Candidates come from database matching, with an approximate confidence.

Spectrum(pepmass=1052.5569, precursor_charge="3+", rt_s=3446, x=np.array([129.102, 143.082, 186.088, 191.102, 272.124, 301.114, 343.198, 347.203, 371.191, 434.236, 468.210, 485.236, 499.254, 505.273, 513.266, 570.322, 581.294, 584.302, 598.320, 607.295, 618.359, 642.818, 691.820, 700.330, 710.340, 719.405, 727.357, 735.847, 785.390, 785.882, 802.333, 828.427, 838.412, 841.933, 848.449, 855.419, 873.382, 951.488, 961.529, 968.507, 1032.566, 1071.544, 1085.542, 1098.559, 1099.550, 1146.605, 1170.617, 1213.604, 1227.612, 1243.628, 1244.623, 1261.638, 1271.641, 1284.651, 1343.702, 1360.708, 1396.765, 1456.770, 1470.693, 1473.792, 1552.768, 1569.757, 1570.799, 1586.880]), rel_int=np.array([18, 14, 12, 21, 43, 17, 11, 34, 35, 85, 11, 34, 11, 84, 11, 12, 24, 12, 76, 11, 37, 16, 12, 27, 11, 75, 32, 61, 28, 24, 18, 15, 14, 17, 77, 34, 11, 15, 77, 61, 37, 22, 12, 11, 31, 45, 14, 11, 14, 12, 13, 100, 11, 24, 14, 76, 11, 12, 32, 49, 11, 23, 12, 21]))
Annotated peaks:
- 191.102: y2
- 347.203: y3
- 434.236: y4
- 505.273: y5
- 618.359: y6
- 719.405: y7
- 848.449: y8
- 961.529: y9
- 1032.566: y10
- 1146.605: y11
- 1261.638: y12
- 1360.708: y13
- 1473.792: y14
- 1586.880: y15
- 143.082: b2
- 272.124: b3
- 371.191: b4
- 485.236: b5
- 598.320: b6
- 727.357: b7
- 855.419: b8
- 968.507: b9
- 1099.550: b10
- 1213.604: b11
- 1470.693: b14
- 1569.757: b15
- 1243.628: y12-H2O
- 1244.623: y12-NH3
- 1456.770: y14-NH3
- 468.210: b5-NH3
- 581.294: b6-NH3
- 710.340: b7-NH3
- 951.488: b9-NH3
- 343.198: a4
- 570.322: a6
- 1071.544: a10
- 186.088: internal NA
- 301.114: internal NAD
Suggested sequence: AAEVNIEQLMNADAVILVDNALETLASRTA (confidence 90%)
Modifications: none; Elemental formula: C134H227N37O48S; Explained intensity: 76%; Protein: Large ribosomal subunit protein uL4 (rplD, B2UMT9); Taxon: Akkermansia muciniphila; Neutral mass: 3154.649 Da

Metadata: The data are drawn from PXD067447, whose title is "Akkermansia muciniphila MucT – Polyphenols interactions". The sample originates from Akkermansia muciniphila ATCC BAA-835. The sample: strain: MucT (ATCC BAA-835); material: cells; medium: basal medium; treatment: vehicle control; time: 12 h. Digestion was done with trypsin. Acquired on Orbitrap Exploris 480 with HCD.